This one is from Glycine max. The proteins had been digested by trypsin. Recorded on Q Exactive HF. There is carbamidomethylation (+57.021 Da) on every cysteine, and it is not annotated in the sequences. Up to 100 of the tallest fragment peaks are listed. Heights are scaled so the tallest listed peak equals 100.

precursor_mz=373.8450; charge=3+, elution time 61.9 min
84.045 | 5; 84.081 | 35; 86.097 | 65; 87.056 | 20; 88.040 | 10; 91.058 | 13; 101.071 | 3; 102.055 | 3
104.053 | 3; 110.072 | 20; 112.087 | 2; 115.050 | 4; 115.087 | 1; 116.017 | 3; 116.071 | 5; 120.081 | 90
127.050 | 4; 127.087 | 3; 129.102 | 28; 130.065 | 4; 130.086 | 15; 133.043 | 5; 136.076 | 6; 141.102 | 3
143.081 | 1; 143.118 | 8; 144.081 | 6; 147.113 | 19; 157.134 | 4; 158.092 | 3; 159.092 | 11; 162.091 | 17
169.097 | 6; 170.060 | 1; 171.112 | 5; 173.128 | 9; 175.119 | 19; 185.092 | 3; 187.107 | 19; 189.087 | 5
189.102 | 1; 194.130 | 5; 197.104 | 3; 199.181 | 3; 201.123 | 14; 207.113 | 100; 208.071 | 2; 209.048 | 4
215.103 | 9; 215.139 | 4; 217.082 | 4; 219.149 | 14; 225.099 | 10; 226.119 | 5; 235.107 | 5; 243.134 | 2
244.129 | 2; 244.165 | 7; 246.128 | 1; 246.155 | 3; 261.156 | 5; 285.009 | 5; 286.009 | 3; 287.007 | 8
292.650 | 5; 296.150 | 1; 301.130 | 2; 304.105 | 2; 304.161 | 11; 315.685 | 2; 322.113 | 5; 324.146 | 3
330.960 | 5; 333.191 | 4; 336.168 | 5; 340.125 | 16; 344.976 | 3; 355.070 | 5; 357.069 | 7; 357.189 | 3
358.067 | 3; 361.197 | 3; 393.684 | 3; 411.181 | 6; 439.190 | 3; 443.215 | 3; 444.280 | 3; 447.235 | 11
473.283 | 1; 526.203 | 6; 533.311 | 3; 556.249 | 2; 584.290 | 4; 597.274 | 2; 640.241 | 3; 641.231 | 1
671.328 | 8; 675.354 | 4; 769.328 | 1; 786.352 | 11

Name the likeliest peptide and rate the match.
SFVDSHWNK
Estimated confidence: 0.99

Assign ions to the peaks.
84.081	imm K-NH3
87.056	imm N
88.040	imm D
110.072	imm H
120.081	imm F
129.102	y1-H2O
130.086	y1-NH3
147.113	y1
159.092	imm W
207.113	a2
235.107	b2
244.129	y2-NH3
261.156	y2
292.650	y4++
322.113	int. DSH-H2O
336.168	y5++
340.125	int. DSH
393.684	y6++
443.215	y7++
447.235	y3
526.203	int. DSHW
584.290	y4
671.328	y5
769.328	y6-NH3
786.352	y6

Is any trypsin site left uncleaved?
Zero missed sites.

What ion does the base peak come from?
m/z 207.113, ion a2, the first 2 residues (SF), charge 1+, minus CO.

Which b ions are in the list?
b2.

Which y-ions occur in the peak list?
y1, y2, y3, y4, y5, y6 and y7.